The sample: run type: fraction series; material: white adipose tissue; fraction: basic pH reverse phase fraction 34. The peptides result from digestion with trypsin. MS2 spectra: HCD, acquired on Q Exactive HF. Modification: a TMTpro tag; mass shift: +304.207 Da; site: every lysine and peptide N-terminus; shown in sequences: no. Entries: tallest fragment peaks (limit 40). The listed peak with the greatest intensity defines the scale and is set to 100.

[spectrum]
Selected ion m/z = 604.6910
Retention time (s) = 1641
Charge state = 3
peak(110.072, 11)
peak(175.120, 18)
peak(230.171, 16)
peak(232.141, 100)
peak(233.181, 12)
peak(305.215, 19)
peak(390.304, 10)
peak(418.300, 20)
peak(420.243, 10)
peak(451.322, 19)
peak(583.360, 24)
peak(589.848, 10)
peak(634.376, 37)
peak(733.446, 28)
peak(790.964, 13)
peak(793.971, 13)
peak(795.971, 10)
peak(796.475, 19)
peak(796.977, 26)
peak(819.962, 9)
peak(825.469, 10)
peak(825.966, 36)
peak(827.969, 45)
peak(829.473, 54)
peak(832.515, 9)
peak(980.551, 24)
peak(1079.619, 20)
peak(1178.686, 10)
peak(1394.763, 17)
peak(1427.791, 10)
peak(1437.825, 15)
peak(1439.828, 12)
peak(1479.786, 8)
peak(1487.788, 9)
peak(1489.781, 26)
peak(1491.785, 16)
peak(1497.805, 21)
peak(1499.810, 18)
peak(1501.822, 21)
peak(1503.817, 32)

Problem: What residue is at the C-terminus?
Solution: Arginine (R)

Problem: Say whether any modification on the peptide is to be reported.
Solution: No, there is none to report.

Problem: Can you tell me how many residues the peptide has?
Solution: 12 residues.

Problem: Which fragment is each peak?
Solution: 175.120 (y1 +R), 232.141 (y2 +G), 980.551 (y7), 1079.619 (y8 +V), 1178.686 (y9 +V), 589.848 (y9^2+), 1394.763 (y11 +SE), 418.300 (b1 +L), 634.376 (b3 +SE), 733.446 (b4 +V), 832.515 (b5 +V), 790.964 (b10^2+), 390.304 (a1), 305.215 (whole tag)

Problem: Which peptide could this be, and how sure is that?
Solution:
- LSEVVGSGKDGR (confidence 0.99)